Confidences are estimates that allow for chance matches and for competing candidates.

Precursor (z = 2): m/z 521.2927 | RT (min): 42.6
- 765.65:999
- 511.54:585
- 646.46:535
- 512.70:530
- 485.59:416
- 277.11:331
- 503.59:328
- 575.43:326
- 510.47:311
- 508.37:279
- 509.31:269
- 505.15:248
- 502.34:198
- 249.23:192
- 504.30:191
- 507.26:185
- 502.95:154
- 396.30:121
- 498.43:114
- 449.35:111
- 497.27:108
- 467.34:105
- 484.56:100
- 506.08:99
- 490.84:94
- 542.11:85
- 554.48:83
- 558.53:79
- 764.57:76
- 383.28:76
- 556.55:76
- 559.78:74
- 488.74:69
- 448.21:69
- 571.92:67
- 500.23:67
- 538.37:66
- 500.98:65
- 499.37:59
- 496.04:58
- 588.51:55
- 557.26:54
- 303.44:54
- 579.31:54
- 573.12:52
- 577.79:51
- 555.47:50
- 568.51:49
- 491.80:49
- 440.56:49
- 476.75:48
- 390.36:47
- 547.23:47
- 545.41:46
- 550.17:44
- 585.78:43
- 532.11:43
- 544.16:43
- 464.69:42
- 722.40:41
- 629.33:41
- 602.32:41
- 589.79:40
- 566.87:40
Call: IYLAANSGAR[+6.0201] 95%
Modified residues: a heavy SILAC label on R10; Bonds covered: 4 of 9; Residues whose order the peaks leave open: I1-Y2, S7-R10
Peaks accounted for: 396.30 y4; 510.47 y5 +N; 765.65 y8 +LAA; 277.11 b2 +IY; 390.36 b3 +L; 646.46 b6 +AAN; 629.33 b6-NH3; 249.23 a2

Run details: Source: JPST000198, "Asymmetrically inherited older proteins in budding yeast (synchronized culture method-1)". This one is from Saccharomyces cerevisiae. The sample: material: mother cells; treatment: alpha-factor synchronization; time: one cell cycle after G1 release; fraction: fraction 22. Digestion enzyme: trypsin. Measured on LTQ Orbitrap. The fragment scans are low resolution (about ±0.5 m/z).